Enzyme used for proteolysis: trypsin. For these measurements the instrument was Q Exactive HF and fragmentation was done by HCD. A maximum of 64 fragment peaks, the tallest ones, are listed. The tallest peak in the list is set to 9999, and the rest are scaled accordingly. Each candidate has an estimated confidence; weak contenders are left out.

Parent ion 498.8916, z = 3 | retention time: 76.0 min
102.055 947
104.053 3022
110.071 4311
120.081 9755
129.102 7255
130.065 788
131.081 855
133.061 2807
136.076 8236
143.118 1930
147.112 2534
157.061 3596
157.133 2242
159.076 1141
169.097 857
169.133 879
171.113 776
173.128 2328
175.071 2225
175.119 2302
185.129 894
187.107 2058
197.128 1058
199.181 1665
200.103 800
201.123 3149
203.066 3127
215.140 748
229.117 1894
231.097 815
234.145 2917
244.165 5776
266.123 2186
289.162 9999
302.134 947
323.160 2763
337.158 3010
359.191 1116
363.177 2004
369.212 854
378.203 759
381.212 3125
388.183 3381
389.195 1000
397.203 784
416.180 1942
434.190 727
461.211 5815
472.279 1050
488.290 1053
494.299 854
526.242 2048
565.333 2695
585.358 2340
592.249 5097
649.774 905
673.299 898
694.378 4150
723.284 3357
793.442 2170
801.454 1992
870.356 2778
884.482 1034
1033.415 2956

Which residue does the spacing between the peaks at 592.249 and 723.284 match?
Delta = 131.035; match: methionine (M) (residue mass 131.040).

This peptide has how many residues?
13 residues long.

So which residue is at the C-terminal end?
Arginine, written R.

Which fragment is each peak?
104.053 (imm M); 110.071 (imm H); 120.081 (imm F); 136.076 (imm Y); 169.133 (a2); 175.119 (y1); 197.128 (b2); 266.123 (AGH internal); 289.162 (y2); 363.177 (PAGH internal); 461.211 (y4); 526.242 (PAGHY internal); 592.249 (y5); 649.774 (y11^2); 723.284 (y6); 870.356 (y7); 1033.415 (y8)

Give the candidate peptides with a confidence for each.
VPAGHYFMMGDNR [secure]
Probably co-isolated: SDVEAIFSK, charge 2, m/z 498.26; its peaks: 147.112 (y1); 203.066 (b2); 234.145 (y2); 302.134 (b3); 381.212 (y3); 494.299 (y4); 565.333 (y5); 694.378 (y6); 793.442 (y7)